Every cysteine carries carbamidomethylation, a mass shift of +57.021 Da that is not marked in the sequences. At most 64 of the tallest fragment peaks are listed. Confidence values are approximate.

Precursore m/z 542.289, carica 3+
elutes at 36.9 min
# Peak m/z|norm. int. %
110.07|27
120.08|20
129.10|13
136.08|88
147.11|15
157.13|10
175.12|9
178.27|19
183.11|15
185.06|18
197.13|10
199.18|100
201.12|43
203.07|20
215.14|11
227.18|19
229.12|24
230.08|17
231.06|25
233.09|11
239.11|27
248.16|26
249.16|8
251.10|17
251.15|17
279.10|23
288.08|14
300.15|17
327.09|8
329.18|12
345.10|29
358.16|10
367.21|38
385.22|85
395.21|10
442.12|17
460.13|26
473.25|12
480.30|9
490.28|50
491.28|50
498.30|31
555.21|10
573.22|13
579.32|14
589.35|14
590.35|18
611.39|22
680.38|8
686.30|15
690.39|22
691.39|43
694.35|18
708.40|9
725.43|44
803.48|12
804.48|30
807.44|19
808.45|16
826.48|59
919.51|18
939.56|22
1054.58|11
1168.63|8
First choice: ILDDGGDLTNLIHTK, firm, 99%
Share of listed intensity explained: 42%
From protein: Adenosylhomocysteinase (AHCY, P23526)
Taxon: Homo sapiens
Measured neutral mass: 1623.845 Da
Fragment assignments: 199.18 (a(2)); 385.22 (y(3)); 826.48 (y(7)); 725.43 (y(6)); 367.21 (y(3)-18); 498.30 (y(4)); 345.10 (int. DDGG); 110.07 (Imm-H); 248.16 (y(2)); 611.39 (y(5)); 939.56 (y(8)); 227.18 (b(2)); 230.08 (int. DGG); 147.11 (y(1)); 686.30 (b(7)); 288.08 (int. DDG); 129.10 (y(1)-18); 329.18 (int. LTN); 1054.58 (y(9)); 708.40 (y(6)-17); 480.30 (y(4)-18); 1168.63 (y(11))

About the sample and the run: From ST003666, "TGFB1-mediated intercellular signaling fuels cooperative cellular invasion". Biological source: Homo sapiens. Conditioned media from leader and follower cultures; label-free LC-MS/MS proteomics on Orbitrap Fusion Lumos, searched against human UniProtKB/Swiss-Prot. Digest: trypsin. Mass spectrometer: Thermo Orbitrap Fusion Lumos Tribrid. Fragmentation method: HCD.